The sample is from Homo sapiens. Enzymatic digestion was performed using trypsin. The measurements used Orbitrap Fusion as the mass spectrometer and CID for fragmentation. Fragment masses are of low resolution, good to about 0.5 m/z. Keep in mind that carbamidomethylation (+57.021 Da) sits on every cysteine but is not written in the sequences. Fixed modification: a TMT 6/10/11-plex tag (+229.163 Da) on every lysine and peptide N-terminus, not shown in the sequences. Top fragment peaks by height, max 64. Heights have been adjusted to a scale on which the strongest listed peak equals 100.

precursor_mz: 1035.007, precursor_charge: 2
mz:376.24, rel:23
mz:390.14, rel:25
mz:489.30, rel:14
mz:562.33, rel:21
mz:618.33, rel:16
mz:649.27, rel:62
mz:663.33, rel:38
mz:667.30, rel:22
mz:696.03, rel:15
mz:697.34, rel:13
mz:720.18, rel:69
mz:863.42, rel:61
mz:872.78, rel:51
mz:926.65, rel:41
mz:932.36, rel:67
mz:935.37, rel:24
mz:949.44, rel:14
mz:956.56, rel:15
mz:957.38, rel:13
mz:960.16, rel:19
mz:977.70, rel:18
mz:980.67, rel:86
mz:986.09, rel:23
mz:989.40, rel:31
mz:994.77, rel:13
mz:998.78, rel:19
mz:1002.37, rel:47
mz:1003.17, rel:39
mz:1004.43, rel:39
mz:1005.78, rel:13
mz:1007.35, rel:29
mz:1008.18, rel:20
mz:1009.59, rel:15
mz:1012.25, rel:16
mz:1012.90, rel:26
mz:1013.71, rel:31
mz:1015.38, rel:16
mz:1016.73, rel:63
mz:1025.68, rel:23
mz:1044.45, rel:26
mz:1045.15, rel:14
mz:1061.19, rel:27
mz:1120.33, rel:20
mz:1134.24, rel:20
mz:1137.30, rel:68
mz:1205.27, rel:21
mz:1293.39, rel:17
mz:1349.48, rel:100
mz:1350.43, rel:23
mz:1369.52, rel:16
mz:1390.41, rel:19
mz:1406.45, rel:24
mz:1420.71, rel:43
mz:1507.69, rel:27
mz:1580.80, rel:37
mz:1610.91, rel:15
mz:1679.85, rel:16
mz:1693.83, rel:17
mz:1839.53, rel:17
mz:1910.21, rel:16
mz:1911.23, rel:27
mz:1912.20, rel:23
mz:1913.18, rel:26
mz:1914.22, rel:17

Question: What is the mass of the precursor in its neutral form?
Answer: In daltons, 2067.999, from (m/z − 1.00728) × 2.

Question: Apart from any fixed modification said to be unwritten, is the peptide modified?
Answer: The answer is no.

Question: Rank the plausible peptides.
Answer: CVCAPDCSNITWK
Confidence: 0.99

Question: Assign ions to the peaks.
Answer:
mz,ion
376.24,y1
562.33,y2
663.33,y3
977.70,y6
1137.30,y7
1349.48,y9
1420.71,y10
1580.80,y11
1679.85,y12
390.14,b1
489.30,b2
649.27,b3
720.18,b4
932.36,b6
1293.39,b9
1406.45,b10
1507.69,b11
1693.83,b12
1350.43,y9 isotope

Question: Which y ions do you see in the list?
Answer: y1, y2, y3, y6, y7, y9, y10, y11 and y12.